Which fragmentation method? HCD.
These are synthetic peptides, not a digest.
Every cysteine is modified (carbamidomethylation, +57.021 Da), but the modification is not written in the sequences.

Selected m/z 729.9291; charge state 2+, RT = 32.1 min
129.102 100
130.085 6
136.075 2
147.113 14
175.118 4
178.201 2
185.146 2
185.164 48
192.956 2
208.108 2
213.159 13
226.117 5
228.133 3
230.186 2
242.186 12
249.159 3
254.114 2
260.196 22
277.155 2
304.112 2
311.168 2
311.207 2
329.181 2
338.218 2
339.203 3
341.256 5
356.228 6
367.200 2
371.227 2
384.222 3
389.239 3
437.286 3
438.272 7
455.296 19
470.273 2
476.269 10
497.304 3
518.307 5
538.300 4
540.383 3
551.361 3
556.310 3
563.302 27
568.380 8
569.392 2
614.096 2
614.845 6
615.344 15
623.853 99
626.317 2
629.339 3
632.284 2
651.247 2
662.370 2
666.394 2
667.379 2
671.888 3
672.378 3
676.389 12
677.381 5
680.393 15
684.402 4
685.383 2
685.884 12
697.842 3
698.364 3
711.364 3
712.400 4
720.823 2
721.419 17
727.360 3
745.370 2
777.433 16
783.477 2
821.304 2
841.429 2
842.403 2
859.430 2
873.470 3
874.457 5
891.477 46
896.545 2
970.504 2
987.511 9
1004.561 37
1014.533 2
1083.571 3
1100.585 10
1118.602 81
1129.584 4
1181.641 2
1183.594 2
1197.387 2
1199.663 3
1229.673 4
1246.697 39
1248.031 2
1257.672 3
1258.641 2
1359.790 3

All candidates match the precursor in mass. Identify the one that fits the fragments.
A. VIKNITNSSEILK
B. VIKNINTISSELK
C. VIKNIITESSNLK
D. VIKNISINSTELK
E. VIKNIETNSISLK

Best fit: B

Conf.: confident
Explained peaks: 129.102 y1-H2O; 130.085 y1-NH3; 147.113 y1; 185.164 a2; 213.159 b2; 228.133 NI internal; 242.186 y2-H2O; 260.196 y2; 304.112 SSE internal; 311.168 INT-H2O internal; 329.181 INT internal; 341.256 b3; 356.228 IKN internal; 371.227 y3-H2O; 389.239 y3; 437.286 b4-H2O; 438.272 b4-NH3; 455.296 b4; 470.273 KNIN internal; 476.269 y4; 540.383 a5; 563.302 y5; 568.380 b5; 614.845 y11-H2O++; 615.344 y11-NH3++; 623.853 y11++; 676.389 y6; 680.393 y12++; 721.419 precursor-NH3++; 777.433 y7; 783.477 b7; 873.470 y8-H2O; 874.457 y8-NH3; 891.477 y8; 1004.561 y9; 1100.585 y10-H2O; 1118.602 y10; 1181.641 b11-H2O; 1199.663 b11; 1229.673 y11-NH3; 1246.697 y11; 1359.790 y12